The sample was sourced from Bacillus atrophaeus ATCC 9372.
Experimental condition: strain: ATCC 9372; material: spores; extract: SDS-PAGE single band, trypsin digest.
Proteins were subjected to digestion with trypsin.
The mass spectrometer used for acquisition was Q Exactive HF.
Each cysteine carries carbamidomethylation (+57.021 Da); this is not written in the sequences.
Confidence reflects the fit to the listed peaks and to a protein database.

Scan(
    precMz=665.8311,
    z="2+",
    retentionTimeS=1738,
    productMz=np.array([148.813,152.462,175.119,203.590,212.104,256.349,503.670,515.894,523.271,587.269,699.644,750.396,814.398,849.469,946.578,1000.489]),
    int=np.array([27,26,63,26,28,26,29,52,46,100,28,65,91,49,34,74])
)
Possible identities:
1. AGTTSVNIGM[Oxidation]AHR [very likely]
Modifications: oxidation on M10; Chemical formula: C53H91N19O19S; Share of listed intensity explained: 68%; Bonds covered: 4 of 12; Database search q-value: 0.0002; Protein match: 2-oxoglutarate dehydrogenase E1 component (sucA, A0ABM5LXN8); Position in protein: 237-249; Measured neutral mass: 1329.648 Da; Stretches of unproven order: A1-T4, S5-V6, N7-I8, G9-H12
Explained peaks:
175.12  y1
587.27  y5
814.40  y7
1000.49  y9
523.27  y5-CH4SO
750.40  y7-CH4SO
849.47  y8-CH4SO
212.10  b3-H2O